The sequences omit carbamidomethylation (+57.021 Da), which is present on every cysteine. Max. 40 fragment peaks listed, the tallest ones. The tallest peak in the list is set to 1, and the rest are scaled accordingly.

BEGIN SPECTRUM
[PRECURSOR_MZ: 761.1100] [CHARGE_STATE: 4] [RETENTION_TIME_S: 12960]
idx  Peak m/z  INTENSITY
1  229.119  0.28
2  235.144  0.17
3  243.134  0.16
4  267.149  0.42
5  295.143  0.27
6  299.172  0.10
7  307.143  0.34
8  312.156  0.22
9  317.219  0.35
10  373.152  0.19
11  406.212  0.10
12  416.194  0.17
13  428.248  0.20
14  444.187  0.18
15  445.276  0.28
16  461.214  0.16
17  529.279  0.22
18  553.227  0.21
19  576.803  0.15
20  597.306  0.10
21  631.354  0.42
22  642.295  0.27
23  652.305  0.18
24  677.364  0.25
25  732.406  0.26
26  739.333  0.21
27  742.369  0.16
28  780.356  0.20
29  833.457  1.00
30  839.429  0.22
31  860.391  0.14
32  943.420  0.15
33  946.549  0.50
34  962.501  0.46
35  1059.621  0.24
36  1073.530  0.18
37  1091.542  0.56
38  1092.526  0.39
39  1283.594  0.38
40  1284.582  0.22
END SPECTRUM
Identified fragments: 317.219: y3 | 445.276: y4 | 631.354: y5 | 732.406: y6 | 833.457: y7 | 962.501: y8 | 1091.542: y9 | 295.143: b2 | 553.227: b4 | 652.305: b5 | 739.333: b13++ | 860.391: b15++ | 428.248: y4-NH3 | 1073.530: y9-H2O | 267.149: a2 | 229.119: internal EV | 243.134: internal LE | 299.172: internal QGL | 416.194: internal TWQ
What it could be:
  FFEEVNDPAKNDALEMVEETTWQGLK picked at isotope +1 (moderate, 70%)
  FFEEVNDPAKN[Deamidated]DALEMVEETTWQGLK (very weak, 10%)
  FFEEVN[Deamidated]DPAKNDALEMVEETTWQGLK (very weak, 10%)
Source protein: Very long-chain specific acyl-CoA dehydrogenase, mitochondrial (ACADVL, P49748) | Species: Homo sapiens

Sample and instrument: Origin (species): Homo sapiens. Experimental condition: material: colon mucosa biopsy (sigmoid); clinical group: healthy control; method: nanoLC C18, Q Exactive Plus, positive DDA, label-free. enzyme=trypsin. MS2 fragmentation method: HCD.